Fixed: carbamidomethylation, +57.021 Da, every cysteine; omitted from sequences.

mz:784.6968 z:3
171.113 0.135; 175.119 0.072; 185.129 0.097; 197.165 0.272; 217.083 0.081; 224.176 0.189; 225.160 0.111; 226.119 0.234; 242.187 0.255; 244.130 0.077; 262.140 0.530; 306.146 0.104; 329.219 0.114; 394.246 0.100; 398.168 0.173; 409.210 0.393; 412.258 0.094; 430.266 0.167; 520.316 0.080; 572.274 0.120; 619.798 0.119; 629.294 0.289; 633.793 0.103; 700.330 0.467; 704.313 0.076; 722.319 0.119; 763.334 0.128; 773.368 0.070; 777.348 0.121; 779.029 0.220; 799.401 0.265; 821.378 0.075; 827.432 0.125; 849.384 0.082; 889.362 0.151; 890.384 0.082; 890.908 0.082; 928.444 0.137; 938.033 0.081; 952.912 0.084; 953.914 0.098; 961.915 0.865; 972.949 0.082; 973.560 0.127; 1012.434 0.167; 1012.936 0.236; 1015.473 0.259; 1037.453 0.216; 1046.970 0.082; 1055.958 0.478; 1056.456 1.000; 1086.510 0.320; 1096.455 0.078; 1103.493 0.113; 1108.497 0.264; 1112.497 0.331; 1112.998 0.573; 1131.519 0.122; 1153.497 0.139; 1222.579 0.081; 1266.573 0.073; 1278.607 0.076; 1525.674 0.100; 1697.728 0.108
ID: unknown

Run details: The digesting enzyme was trypsin. What were the spectra measured on? Q Exactive.